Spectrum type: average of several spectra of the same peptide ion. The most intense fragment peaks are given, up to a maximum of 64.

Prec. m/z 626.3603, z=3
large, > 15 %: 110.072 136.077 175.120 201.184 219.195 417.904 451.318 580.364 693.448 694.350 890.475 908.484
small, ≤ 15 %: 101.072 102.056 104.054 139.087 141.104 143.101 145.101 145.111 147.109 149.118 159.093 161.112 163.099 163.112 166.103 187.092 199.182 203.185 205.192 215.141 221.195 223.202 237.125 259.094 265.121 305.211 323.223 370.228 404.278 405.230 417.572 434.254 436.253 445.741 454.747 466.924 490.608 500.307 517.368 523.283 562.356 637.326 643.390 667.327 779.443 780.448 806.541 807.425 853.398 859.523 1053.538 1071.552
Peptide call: [+304.2054]-MSGGGITYLLEK[+304.2054] [0.99]
Theoretical neutral mass: 1876.0589 Da; From protein: Putative dimethyl sulfoxide reductase chain YnfE (ynfE, P77374); Protein positions: 237-248; Organism: Escherichia coli; Order not shown by the fragments: none
Ions assigned: imm. Y (136.077), y(1) (451.318), y(2) (580.364), b(7)-H2O (890.475), b(5) (694.350), b(7) (908.484), y(3) (693.448), cleaved tag (305.211), b(1) (436.253), b(6) (807.425), b(8) (1071.552), TY-CO internal (237.125), y(2)-H2O (562.356), imm. E (102.056), y(4) (806.541), a(6) (779.443), b(8)-H2O (1053.538), TY internal (265.121), imm. M (104.054), b(4) (637.326), b(2) (523.283), IT internal (215.141)

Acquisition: organism=Escherichia coli. Fragmentation | HCD.